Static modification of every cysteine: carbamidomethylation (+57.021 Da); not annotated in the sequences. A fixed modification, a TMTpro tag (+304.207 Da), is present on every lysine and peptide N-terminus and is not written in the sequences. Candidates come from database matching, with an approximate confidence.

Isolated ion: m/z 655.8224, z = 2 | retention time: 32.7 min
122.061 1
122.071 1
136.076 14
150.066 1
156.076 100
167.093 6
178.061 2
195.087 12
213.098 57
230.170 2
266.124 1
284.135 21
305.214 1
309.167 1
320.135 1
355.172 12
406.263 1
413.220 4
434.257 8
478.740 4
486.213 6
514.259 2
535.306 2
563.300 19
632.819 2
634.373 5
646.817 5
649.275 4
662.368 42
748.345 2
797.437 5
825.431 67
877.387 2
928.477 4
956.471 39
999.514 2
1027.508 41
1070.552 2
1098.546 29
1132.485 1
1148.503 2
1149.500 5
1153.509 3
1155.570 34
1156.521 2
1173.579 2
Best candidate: EEVYMAAGH - 0.99
Mods: only the fixed ones; Share of listed intensity explained: 93%; Backbone bonds with an ion: 8 of 8; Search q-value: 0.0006; Precursor neutral mass: 1309.630 Da; Specificity: one end was not made by the enzyme; Order taken from the database: none
Interpreted peaks: y1 156.076; y2 213.098; y3 284.135; y4 355.172; y5 486.213; y6 649.275; y7 748.345; y8 877.387; b1 434.257; b2 563.300; b3 662.368; b4 825.431; b5 956.471; b6 1027.508; b7 1098.546; b8 1155.570; y2-18 195.087; y3-18 266.124; a1 406.263; a2 535.306; a3 634.373; a4 797.437; a5 928.477; a6 999.514; a7 1070.552; parent-18^2 646.817; immonium Y 136.076; whole tag 305.214

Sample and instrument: The sample comes from Mus musculus. Experimental condition: extract: streptavidin-enriched biotinylated proteins; fraction: fraction 2. Digest: trypsin. Fragmentation: HCD.